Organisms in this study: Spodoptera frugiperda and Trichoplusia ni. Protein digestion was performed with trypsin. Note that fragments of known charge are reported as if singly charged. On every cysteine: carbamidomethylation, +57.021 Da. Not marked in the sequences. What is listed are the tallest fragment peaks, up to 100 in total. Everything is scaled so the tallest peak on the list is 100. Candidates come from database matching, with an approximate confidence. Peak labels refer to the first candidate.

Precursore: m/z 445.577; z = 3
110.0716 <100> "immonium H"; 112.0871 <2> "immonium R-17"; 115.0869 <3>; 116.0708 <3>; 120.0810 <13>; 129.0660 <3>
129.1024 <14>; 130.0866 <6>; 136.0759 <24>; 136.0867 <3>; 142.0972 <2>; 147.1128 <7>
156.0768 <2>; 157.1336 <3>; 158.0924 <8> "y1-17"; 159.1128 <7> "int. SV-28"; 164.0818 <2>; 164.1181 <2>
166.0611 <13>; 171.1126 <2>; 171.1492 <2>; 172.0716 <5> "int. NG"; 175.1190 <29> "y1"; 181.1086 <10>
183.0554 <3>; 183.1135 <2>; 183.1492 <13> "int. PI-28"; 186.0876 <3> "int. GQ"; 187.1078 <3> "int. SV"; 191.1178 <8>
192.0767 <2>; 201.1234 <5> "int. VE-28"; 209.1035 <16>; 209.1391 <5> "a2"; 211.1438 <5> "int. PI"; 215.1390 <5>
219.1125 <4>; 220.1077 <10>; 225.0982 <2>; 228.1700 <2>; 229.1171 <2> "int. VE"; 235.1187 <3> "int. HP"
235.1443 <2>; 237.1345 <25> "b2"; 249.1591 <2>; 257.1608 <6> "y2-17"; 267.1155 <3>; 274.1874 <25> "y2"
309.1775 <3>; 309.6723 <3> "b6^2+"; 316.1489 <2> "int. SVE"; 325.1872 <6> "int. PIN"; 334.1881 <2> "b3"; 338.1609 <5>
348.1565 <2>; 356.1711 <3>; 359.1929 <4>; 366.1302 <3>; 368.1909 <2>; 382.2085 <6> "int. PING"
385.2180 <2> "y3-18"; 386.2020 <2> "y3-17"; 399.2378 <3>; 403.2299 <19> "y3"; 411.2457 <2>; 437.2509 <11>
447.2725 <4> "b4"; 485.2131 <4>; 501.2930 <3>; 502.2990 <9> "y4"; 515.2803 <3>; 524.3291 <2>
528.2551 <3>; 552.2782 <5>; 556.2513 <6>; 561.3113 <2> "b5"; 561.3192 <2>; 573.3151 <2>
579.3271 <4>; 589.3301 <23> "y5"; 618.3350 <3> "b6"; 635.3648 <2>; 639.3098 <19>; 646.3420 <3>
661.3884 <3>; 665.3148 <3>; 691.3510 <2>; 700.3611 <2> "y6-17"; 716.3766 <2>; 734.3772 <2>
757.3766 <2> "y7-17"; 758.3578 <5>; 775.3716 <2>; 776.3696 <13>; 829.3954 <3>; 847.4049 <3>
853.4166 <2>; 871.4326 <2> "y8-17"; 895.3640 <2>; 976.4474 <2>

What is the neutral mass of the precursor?
Subtract 1.00728 from the m/z and multiply the result by 3: 1333.709 Da.

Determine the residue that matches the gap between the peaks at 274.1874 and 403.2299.
gap=129.0425; residue=glutamate (E); residue mass=129.0426

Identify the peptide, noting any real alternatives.
VHPINGQSVEVR [very high]

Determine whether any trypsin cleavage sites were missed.
No missed cleavages.

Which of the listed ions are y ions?
y1, y2, y3, y4 and y5.